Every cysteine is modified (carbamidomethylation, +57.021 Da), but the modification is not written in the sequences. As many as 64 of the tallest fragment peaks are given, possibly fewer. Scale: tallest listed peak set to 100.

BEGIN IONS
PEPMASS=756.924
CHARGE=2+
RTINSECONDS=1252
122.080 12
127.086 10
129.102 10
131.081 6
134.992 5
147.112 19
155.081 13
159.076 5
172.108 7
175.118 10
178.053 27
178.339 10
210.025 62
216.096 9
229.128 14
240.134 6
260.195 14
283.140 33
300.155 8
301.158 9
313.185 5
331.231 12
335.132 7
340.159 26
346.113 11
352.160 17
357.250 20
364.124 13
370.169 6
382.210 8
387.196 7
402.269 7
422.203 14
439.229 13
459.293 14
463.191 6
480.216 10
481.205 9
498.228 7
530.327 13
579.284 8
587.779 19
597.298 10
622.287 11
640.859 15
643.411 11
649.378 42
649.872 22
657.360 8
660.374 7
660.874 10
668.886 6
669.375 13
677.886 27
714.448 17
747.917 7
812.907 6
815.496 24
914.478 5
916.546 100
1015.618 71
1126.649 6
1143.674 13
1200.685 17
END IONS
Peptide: SAGPGQVTTALAGAAIK
Match probability: 99%
Modified residues: none
Calculated monoisotopic mass: 1511.8308 Da
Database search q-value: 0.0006
Source protein: Golgi-associated RAB2 interactor protein 3 (GARIN3, Q8TC56)
Location: 303-319
Order not fixed by the main ion series: S1-A2
Identified fragments: 147.112 y1; 260.195 y2; 331.231 y3; 402.269 y4; 459.293 y5; 530.327 y6; 643.411 y7; 714.448 y8; 815.496 y9; 916.546 y10; 1015.618 y11; 1143.674 y12; 1200.685 y13; 649.378 y14 2+; 677.886 y15 2+; 159.076 b2; 216.096 b3; 370.169 b5; 498.228 b6; 597.298 b7; 129.102 y1-H2O; 1126.649 y12-NH3; 640.859 y14-NH3 2+; 668.886 y15-H2O 2+; 669.375 y15-NH3 2+; 352.160 b5-H2O; 480.216 b6-H2O; 481.205 b6-NH3; 579.284 b7-H2O; 131.081 a2; 747.917 precursor-H2O 2+; 127.086 internal-GP-CO; 155.081 internal-GP; 283.140 internal-PGQ; 313.185 internal-ALAG; 340.159 internal-GPGQ

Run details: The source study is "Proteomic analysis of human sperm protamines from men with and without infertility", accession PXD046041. The sample was taken from Homo sapiens. Sample details: material: sperm; extract: acid-extracted protamines, gel bands of protamine 1 and 2. Enzyme: trypsin. Analysis was carried out on Orbitrap Fusion Lumos.